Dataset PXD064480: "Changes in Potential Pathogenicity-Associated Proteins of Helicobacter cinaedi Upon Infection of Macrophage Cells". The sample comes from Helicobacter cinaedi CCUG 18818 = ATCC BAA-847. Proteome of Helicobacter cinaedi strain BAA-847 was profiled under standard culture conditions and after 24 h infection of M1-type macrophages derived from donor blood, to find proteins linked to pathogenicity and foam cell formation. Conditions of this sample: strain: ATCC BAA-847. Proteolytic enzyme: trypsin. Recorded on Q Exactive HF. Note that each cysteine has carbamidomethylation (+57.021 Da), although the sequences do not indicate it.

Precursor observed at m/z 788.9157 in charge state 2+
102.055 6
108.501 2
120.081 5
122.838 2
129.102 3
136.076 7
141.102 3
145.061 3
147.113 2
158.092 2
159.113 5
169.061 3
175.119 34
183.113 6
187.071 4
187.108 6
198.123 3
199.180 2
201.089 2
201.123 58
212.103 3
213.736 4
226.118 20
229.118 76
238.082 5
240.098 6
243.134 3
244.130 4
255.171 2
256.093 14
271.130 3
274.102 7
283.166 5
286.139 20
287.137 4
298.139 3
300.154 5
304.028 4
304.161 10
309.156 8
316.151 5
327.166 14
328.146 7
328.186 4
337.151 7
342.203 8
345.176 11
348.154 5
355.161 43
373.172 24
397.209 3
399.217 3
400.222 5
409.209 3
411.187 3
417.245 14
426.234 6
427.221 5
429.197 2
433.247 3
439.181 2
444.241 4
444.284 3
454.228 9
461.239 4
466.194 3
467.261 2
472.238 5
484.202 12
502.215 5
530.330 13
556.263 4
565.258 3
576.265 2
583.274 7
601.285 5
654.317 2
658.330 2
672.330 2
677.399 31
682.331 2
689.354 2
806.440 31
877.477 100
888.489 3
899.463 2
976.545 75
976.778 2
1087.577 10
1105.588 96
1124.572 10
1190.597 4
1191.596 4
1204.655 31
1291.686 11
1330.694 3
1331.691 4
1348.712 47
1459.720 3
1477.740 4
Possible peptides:
- VEGSVEVAEFIIER - very high, 99%
Modified residues: none
Molecular formula: C70H113N17O24
Calculated monoisotopic mass: 1575.8144 Da
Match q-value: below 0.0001
Taxon: Helicobacter cinaedi
Residues whose order the peaks leave open: none
Fragment ions: 877.48 y7, 1105.59 y9, 229.12 b2, 976.55 y8, 201.12 a2, 1348.71 y12, 355.16 b4-H2O, 175.12 y1, 1204.66 y10, 677.40 y5, 806.44 y6, 373.17 b4, 226.12 internal GSV-H2O, 286.14 b3, 417.25 y3, 256.09 internal EGS-H2O, 530.33 y4, 1291.69 y11, 345.18 a4, 1087.58 y9-H2O, 304.16 y2, 454.23 b5-H2O, 274.10 internal EGS, 583.27 b6-H2O, 187.11 internal SV, 102.06 immonium E, 300.15 internal EVA, 120.08 immonium F, 159.11 internal SV-CO, 472.24 b5, 601.29 b6, 400.22 y3-NH3, 316.15 internal SVE, 348.15 internal AEF, 287.14 y2-NH3, 244.13 internal GSV, 461.24 internal AEFI, 1331.69 y12-NH3, 328.19 internal VEV, 1477.74 y13, 187.07 internal EG, 243.13 internal IE, 1330.69 y12-H2O, 145.06 internal GS, 298.14 internal SVE-H2O, 169.06 internal EG-H2O, 201.09 internal AE, 429.20 internal EVAE, 158.09 y1-NH3